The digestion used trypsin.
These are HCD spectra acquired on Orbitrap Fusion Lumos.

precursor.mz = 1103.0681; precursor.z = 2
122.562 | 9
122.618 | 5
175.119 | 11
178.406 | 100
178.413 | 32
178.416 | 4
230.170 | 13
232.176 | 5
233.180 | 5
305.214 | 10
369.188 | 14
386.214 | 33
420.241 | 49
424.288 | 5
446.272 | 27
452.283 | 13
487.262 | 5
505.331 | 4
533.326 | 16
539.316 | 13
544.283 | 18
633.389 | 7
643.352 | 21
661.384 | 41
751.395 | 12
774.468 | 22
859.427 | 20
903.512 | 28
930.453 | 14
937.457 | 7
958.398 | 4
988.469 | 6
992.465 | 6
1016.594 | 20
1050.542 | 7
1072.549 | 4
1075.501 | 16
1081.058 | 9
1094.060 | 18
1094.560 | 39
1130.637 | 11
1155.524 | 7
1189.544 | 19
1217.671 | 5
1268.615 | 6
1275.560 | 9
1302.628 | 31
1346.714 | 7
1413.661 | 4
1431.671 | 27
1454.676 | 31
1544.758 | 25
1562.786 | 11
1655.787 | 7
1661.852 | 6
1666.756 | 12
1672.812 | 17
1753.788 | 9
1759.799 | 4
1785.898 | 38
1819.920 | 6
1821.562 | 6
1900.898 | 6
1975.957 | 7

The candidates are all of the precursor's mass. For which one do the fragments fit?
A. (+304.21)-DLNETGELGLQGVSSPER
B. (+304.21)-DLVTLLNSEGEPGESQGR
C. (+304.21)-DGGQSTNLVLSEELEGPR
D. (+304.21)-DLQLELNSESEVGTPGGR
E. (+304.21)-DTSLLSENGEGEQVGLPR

D

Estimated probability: 0.99
Explained peaks: 420.241 b(1); 661.384 b(3); 1094.560 precursor-17(2+); 1785.898 y(17); 386.214 y(4); 1302.628 y(13); 903.512 b(5); 1431.671 y(14); 1544.758 y(15); 774.468 b(4); 643.352 y(7); 859.427 y(9); 1016.594 b(6); 1189.544 y(12); 544.283 y(6); 1094.060 precursor-18(2+); 1672.812 y(16); 1075.501 y(11); 533.326 b(2); 369.188 y(4)-17; 1562.786 b(11); 175.119 y(1); 1130.637 b(7); 305.214 whole tag; 1346.714 b(9); 1655.787 y(16)-17; 633.389 a(3); 1819.920 b(14); 988.469 y(10); 1661.852 b(12); 487.262 y(5); 1217.671 b(8); 1413.661 y(14)-18; 505.331 a(2)